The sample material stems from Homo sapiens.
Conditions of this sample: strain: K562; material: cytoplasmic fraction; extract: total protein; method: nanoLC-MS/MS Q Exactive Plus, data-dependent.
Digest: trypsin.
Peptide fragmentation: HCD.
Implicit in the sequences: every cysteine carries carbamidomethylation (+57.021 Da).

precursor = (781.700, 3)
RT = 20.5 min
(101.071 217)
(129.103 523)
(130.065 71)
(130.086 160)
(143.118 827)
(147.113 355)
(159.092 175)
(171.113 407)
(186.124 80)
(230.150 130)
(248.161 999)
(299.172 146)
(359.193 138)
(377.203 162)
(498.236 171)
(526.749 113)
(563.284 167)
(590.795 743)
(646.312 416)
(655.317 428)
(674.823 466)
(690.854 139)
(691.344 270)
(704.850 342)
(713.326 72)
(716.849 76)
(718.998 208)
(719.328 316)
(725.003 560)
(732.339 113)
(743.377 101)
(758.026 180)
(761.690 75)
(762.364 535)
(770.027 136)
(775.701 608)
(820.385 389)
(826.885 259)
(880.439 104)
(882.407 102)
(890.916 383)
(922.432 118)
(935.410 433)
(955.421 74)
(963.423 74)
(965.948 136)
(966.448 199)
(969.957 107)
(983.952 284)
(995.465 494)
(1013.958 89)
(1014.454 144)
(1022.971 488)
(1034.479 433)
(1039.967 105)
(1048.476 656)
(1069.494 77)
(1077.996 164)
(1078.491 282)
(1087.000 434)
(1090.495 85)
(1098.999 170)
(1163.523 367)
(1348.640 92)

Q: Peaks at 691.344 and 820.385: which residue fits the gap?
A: Spacing 129.041 -> glutamate (E), residue mass 129.043.

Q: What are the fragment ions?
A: 147.113 = y1 +K, 248.161 = y2 +T, 377.203 = y3 +E, 563.284 = y4 +W, 691.344 = y6 +GA, 820.385 = y7 +E, 935.410 = y8 +D, 1034.479 = y9 +V, 1163.523 = y10 +E, 646.312 = y11++ +K, 1348.640 = y12 +G, 674.823 = y12++, 732.339 = y13++ +D, 922.432 = y16++ +SRH, 965.948 = y17++ +S, 1022.971 = y18++ +N, 1087.000 = y19++ +Q, 725.003 = y19+++, 758.026 = y20+++ +V, 171.113 = b2 +AV, 299.172 = b3 +Q, 743.377 = b7, 880.439 = b8 +H, 995.465 = b9 +D, 498.236 = b9++, 526.749 = b10++ +G, 590.795 = b11++ +K, 655.317 = b12++ +E, 704.850 = b13++ +V, 762.364 = b14++ +D, 826.885 = b15++ +E, 890.916 = b17++ +GA, 983.952 = b18++ +W, 1048.476 = b19++ +E, 1098.999 = b20++ +T, 129.103 = y1-H2O, 130.086 = y1-NH3, 230.150 = y2-H2O, 359.193 = y3-H2O, 1013.958 = y18-H2O++, 1014.454 = y18-NH3++, 1077.996 = y19-H2O++, 1078.491 = y19-NH3++, 882.407 = b17-NH3++, 1039.967 = b19-NH3++, 1090.495 = b20-NH3++, 143.118 = a2, 775.701 = p-H2O+++, 186.124 = internal GK, 101.071 = Q immonium, 159.092 = W immonium, 966.448 = y17++ iso1

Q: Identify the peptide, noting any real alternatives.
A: AVQNSSRHDGKEVDEGAWETK
Probability correct: 90%